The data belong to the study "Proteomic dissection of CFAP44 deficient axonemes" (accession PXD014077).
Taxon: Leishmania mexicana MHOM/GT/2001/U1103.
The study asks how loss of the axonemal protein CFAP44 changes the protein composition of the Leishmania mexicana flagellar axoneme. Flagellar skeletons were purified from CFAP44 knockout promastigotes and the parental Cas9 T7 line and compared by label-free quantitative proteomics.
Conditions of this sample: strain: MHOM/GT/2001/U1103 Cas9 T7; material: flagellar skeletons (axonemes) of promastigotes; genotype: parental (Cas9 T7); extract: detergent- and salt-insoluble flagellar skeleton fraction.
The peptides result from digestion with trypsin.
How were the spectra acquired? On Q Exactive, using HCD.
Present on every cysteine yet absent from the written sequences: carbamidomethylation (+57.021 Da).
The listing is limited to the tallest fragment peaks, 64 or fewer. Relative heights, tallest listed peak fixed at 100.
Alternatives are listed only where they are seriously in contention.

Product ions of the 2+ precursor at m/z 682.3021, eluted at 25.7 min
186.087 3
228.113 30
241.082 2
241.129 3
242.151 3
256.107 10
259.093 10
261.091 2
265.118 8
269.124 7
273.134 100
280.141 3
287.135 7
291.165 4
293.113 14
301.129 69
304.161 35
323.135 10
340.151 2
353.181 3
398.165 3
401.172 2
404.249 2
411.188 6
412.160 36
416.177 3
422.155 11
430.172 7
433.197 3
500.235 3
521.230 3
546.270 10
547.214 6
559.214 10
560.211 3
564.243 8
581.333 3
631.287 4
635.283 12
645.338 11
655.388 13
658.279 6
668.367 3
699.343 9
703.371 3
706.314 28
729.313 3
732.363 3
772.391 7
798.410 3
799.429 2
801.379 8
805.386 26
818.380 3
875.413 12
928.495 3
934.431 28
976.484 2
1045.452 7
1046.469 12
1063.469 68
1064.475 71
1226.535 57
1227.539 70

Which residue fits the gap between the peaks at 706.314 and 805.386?
A residue mass of 99.068, that of valine (V), matches the observed gap of 99.072.

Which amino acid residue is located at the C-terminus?
The residue is arginine (R).

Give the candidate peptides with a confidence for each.
  HYEEVAAMEER, very high

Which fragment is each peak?
241.082 (internal EE-H2O), 242.151 (internal VAA), 259.093 (internal EE), 261.091 (internal ME), 265.118 (internal YE-CO), 273.134 (a2), 287.135 (y2-NH3), 293.113 (internal YE), 301.129 (b2), 304.161 (y2), 412.160 (b3-H2O), 416.177 (y3-NH3), 422.155 (internal YEE), 430.172 (b3), 547.214 (y4-NH3), 559.214 (b4), 564.243 (y4), 635.283 (y5), 658.279 (b5), 706.314 (y6), 729.313 (b6), 805.386 (y7), 934.431 (y8), 1045.452 (y9-H2O), 1063.469 (y9), 1064.475 (y9 isotope), 1226.535 (y10), 1227.539 (y10 isotope)